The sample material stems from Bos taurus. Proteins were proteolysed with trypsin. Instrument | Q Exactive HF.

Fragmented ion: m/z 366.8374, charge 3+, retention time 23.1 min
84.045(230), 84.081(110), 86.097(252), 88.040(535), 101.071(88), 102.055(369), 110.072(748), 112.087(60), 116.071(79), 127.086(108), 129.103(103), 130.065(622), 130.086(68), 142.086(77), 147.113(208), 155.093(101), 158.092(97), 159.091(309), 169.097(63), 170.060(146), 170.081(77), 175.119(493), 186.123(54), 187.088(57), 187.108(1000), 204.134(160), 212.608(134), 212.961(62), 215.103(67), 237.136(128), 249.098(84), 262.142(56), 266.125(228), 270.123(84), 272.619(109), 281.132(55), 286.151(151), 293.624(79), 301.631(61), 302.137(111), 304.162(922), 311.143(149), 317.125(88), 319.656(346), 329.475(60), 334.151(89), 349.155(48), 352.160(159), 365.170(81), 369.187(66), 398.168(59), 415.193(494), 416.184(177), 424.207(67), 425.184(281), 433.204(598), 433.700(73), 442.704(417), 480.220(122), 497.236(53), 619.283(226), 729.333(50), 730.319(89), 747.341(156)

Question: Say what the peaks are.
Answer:
mz,ion
175.119,y1 +R
304.162,y2 +E
433.204,y3 +E
619.283,y4 +W
747.341,y5 +Q
442.704,y6²⁺ +H
215.103,b2 +DV
352.160,b3 +H
480.220,b4 +Q
158.092,y1-NH3
286.151,y2-H2O
415.193,y3-H2O
301.631,y4-NH3²⁺
729.333,y5-H2O
730.319,y5-NH3
365.170,y5-H2O²⁺
433.700,y6-H2O²⁺
334.151,b3-H2O
88.040,a1
187.108,a2
237.136,internal VH
266.125,internal HQ
84.045,immonium E-H2O
101.071,immonium Q
102.055,immonium E
110.072,immonium H
112.087,immonium R-NH3
159.091,immonium W

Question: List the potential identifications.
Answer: {"DVHQWEER": 0.99}

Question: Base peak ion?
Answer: m/z 187.108 is assigned as a2, that is, the first 2 residues (DV), charge 1+, minus CO.